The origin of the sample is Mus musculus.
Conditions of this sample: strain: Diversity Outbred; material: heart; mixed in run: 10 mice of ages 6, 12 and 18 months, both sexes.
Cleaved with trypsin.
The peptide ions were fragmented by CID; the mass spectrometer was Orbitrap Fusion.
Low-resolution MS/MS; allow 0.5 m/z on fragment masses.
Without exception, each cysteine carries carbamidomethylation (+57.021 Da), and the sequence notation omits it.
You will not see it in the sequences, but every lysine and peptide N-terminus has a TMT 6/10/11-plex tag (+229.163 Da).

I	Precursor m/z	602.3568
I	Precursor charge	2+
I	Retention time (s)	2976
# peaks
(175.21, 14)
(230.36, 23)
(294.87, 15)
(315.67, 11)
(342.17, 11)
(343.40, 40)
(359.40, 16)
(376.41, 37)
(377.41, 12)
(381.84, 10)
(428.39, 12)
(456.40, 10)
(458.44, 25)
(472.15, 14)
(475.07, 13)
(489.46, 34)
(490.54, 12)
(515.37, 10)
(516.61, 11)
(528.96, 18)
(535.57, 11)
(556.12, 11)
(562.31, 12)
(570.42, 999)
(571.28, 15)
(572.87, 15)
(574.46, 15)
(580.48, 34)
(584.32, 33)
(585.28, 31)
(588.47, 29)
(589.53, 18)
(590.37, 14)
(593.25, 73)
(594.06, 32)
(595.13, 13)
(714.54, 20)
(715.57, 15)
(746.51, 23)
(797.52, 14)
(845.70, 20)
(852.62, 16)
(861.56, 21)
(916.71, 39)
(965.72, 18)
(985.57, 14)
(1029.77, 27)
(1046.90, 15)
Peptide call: LM[Oxidation]NAAVALR
Confidence: near certain
Modifications: oxidation on M2; Explained intensity: 9%; Cleavages seen: 4 of 8; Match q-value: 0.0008; Protein's organism: Mus musculus; Neutral mass: 1202.699 Da; Stretches of unproven order: M2-A5, V6-A7
Peak assignments:
- y4, 458.44
- y8, 861.56
- b1, 343.40
- b5, 746.51
- b7, 916.71
- b8, 1029.77